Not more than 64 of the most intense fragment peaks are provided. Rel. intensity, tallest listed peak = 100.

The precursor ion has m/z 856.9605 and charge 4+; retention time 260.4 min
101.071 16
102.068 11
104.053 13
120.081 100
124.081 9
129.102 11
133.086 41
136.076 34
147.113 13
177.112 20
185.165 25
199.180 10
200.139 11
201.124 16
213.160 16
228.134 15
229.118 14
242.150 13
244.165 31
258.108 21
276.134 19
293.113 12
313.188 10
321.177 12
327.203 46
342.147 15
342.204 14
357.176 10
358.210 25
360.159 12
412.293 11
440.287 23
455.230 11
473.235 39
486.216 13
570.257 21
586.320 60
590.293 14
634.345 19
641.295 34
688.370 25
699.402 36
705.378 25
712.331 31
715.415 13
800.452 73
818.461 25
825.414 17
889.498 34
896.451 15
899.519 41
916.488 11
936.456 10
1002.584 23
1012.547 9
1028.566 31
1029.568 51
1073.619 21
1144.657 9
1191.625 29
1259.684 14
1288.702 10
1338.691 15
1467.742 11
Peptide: VINIFQSNLFQALIDIQEFYEVTLLDNPK (99%)
Mods: none; Theoretical neutral mass: 3423.7966 Da; Mass error: +4.8 ppm; Protein match: Disks large homolog 1 (DLG1, Q12959); Organism: Homo sapiens; Neutral mass: 3423.813 Da
Peak identities:
101.071 16 Imm-Q
102.068 11 n/a
104.053 13 n/a
120.081 100 Imm-F
124.081 9 n/a
129.102 11 y_1-H2O
133.086 41 n/a
136.076 34 Imm-Y
147.113 13 y_1
177.112 20 n/a
185.165 25 a_2
199.180 10 n/a
200.139 11 IN-CO internal
201.124 16 VT internal
213.160 16 b_2
228.134 15 IN internal
229.118 14 ID internal
242.150 13 IQ internal
244.165 31 y_2
258.108 21 QE internal
276.134 19 FQ internal
293.113 12 YE internal
313.188 10 QAL internal
321.177 12 n/a
327.203 46 b_3
342.147 15 n/a
342.204 14 LID internal
357.176 10 DIQ internal
358.210 25 y_3
360.159 12 n/a
412.293 11 a_4
440.287 23 b_4
455.230 11 n/a
473.235 39 y_4
486.216 13 DIQE internal
570.257 21 n/a
586.320 60 y_5
590.293 14 n/a
634.345 19 n/a
641.295 34 n/a
688.370 25 n/a
699.402 36 y_6
705.378 25 n/a
712.331 31 n/a
715.415 13 b_6
800.452 73 y_7
818.461 25 n/a
825.414 17 n/a
889.498 34 n/a
896.451 15 n/a
899.519 41 y_8
916.488 11 b_8
936.456 10 n/a
1002.584 23 n/a
1012.547 9 b_9-NH3
1028.566 31 y_9
1029.568 51 b_9
1073.619 21 n/a
1144.657 9 n/a
1191.625 29 y_10
1259.684 14 n/a
1288.702 10 n/a
1338.691 15 y_11
1467.742 11 y_12

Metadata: In terms of species, the sample is from Homo sapiens. The peptides come from proteins digested with trypsin. Frag. method: HCD.